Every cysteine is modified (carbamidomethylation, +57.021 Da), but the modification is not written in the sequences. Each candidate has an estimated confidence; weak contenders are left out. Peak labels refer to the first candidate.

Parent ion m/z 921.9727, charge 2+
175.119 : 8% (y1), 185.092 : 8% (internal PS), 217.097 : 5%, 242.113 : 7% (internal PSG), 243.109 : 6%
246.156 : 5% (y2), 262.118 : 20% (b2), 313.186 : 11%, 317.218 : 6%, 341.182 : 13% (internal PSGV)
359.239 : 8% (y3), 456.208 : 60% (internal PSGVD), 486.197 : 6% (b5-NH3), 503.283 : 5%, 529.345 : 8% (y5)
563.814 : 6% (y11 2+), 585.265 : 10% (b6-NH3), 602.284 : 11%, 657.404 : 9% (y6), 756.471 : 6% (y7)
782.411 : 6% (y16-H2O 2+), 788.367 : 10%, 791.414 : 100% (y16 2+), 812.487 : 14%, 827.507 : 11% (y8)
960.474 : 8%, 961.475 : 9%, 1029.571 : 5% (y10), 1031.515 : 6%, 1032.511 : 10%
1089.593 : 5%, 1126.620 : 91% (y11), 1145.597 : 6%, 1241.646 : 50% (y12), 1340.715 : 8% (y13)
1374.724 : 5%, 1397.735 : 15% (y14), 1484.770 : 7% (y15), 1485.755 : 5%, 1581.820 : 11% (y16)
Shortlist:
1. FNPSGVDPSDAVQGLLAR	very high
Mass error: +2.0 ppm
Explained intensity: 80%
Backbone bonds with an ion: 14 of 17
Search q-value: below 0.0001
Neutral mass: 1841.931 Da

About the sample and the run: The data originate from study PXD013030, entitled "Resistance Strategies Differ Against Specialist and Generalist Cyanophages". Recorded for this sample: organism: Synechococcus; treatment: cyanophage infection. The digestion used trypsin. MS/MS on Q Exactive, fragmentation by HCD.